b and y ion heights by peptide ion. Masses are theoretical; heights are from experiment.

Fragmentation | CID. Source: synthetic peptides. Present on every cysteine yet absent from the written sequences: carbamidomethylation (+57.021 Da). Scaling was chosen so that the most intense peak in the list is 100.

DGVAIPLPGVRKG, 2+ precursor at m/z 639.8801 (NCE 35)
272.124:12.0 = b3
343.161:21.0 = b4
412.261:6.0 = y8(2+)
456.245:11.0 = b5
468.803:5.0 = y9(2+)
504.322:4.0 = y10(2+)
553.298:2.0 = b6
582.367:13.0 = y12(2+)
602.364:2.0 = b12(2+)
613.378:13.0 = y6
666.382:2.0 = b7
726.462:1.0 = y7
823.515:100.0 = y8
936.599:3.0 = y9
1007.636:2.0 = y10

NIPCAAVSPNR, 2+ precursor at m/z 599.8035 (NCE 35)
228.134:5.0 = b2
386.215:3.0 = y3
473.247:8.0 = y4
486.240:100.0 = y9(2+)
572.315:2.0 = y5
726.360:7.0 = b7
813.392:3.0 = b8
971.473:34.0 = y9

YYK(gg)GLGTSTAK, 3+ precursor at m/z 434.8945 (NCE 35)
147.113:2.0 = y1
218.150:1.0 = y2
254.142:6.0 = y5(2+)
282.653:15.0 = y6(2+)
285.140:16.0 = b3(2+)
313.650:7.0 = b4(2+)
319.198:12.0 = y3
327.134:33.0 = b2
339.195:5.0 = y7(2+)
367.706:3.0 = y8(2+)
370.192:81.0 = b5(2+)
398.703:8.0 = b6(2+)
406.230:30.0 = y4
449.227:6.0 = b7(2+)
488.775:71.0 = y9(2+)
492.743:2.0 = b8(2+)
507.277:16.0 = y5
564.299:100.0 = y6
569.272:12.0 = b3
570.306:17.0 = y10(2+)
578.785:3.0 = b10(2+)
626.293:8.0 = b4
677.383:2.0 = y7
734.404:3.0 = y8
739.377:21.0 = b5
796.399:4.0 = b6

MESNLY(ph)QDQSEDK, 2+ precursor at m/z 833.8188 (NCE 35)
261.090:6.0 = b2
262.140:9.0 = y2
348.122:5.0 = b3
391.182:4.0 = y3
462.165:5.0 = b4
478.214:34.0 = y4
546.698:1.0 = y8(2+)
575.249:25.0 = b5
603.240:6.0 = y9(2+)
606.273:20.0 = y5
660.261:5.0 = y10(2+)
703.777:75.0 = y11(2+)
721.300:29.0 = y6
768.299:9.0 = y12(2+)
818.279:22.0 = b6
849.358:36.0 = y7
946.338:11.0 = b7
1061.365:13.0 = b8
1092.388:100.0 = y8
1189.423:15.0 = b9
1205.472:27.0 = y9
1276.455:3.0 = b10
1319.515:16.0 = y10
1405.498:8.0 = b11
1406.547:27.0 = y11
1520.525:7.0 = b12

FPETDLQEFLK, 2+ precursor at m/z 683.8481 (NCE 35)
245.128:8.8 = b2
260.197:2.9 = y2
332.687:11.8 = y5(2+)
374.171:8.8 = b3
407.265:11.8 = y3
446.742:1.5 = y7(2+)
475.219:2.9 = b4
536.308:16.2 = y4
561.787:4.4 = y9(2+)
590.246:16.2 = b5
610.314:100.0 = y10(2+)
664.366:25.0 = y5
703.330:2.9 = b6
777.451:26.5 = y6
831.388:7.4 = b7
892.477:25.0 = y7
960.431:13.2 = b8
993.525:39.7 = y8
1107.499:5.9 = b9
1122.568:36.8 = y9
1219.620:8.8 = y10
1220.583:13.2 = b10